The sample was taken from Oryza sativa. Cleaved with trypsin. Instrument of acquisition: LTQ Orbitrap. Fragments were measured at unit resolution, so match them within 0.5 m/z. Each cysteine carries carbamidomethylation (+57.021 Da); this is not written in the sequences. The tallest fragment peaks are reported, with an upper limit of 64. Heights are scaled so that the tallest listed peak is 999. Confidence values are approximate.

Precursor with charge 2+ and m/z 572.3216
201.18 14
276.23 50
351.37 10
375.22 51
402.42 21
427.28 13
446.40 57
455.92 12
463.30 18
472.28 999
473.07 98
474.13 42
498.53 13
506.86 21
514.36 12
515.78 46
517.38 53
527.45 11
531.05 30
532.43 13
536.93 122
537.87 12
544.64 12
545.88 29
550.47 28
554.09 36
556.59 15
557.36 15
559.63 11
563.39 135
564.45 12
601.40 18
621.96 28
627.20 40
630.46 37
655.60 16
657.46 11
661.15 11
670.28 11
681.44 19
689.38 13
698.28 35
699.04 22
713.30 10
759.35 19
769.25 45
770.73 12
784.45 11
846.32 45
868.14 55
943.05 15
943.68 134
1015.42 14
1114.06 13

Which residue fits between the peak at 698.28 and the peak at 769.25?
Observed 70.97, residue mass 71.04, matched to alanine (A).

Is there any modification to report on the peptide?
Nope.

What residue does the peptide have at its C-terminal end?
Arginine, i.e. R.

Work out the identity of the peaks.
276.23 -> y2 +TR | 375.22 -> y3 +V | 446.40 -> y4 +A | 517.38 -> y5 +A | 630.46 -> y6 +L | 846.32 -> y8 +SE | 943.68 -> y9 +P | 472.28 -> y9^2 | 515.78 -> y10^2 +S | 627.20 -> b6 | 698.28 -> b7 +A | 769.25 -> b8 +A | 506.86 -> y10-18^2 | 563.39 -> p-18^2

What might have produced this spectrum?
ISPSELAAVTR
Reliability: 99%